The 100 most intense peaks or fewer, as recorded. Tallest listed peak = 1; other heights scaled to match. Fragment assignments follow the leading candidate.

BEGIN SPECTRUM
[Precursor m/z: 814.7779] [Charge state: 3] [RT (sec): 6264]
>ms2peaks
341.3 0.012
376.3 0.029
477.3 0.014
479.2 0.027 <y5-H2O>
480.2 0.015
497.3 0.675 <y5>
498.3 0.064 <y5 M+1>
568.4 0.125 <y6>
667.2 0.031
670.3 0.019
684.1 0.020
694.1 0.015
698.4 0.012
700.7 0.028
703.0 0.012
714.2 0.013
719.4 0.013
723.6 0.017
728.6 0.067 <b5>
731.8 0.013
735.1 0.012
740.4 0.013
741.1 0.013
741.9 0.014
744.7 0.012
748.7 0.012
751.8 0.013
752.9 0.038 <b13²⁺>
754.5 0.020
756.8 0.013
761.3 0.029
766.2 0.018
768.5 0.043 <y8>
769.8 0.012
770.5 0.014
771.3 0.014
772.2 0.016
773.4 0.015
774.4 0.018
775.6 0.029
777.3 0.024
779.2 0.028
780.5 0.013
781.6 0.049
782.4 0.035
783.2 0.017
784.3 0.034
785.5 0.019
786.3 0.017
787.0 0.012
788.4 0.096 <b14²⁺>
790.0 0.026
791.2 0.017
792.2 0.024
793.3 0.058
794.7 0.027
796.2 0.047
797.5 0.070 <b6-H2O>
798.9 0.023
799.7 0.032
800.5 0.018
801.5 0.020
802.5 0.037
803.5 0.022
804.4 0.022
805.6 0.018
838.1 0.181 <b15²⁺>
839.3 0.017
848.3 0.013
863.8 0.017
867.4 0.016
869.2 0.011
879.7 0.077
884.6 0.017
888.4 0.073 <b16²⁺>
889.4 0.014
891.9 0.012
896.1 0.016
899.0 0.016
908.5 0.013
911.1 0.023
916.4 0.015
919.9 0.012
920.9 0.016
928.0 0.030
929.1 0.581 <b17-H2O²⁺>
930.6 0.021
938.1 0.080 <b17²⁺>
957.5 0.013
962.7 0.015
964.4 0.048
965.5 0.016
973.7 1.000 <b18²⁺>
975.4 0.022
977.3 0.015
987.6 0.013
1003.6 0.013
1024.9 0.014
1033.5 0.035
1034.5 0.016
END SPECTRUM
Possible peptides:
1) (tmt)-EAAGK(ac)SSGPTSLFAVTVAPPGAR | 0.90
Precursor mass error: +0.1 ppm
Protein match: Heterogeneous nuclear ribonucleoprotein U (HNRNPU, Q00839)
Species: Homo sapiens

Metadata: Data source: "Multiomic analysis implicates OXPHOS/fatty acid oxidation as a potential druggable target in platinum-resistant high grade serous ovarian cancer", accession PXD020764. Source species: Homo sapiens. The sample: material: cells; health: high grade serous ovarian cancer; extract: acetyl-lysine peptide enrichment (acetylome); multiplexed conditions: cell line pairs (platinum-sensitive and resistant), carboplatin 8 h, 24 h or vehicle, plus bridge channel. For digestion, trypsin was used. Measured on Orbitrap Fusion (CID). Low-resolution MS/MS; allow 0.5 m/z on fragment masses.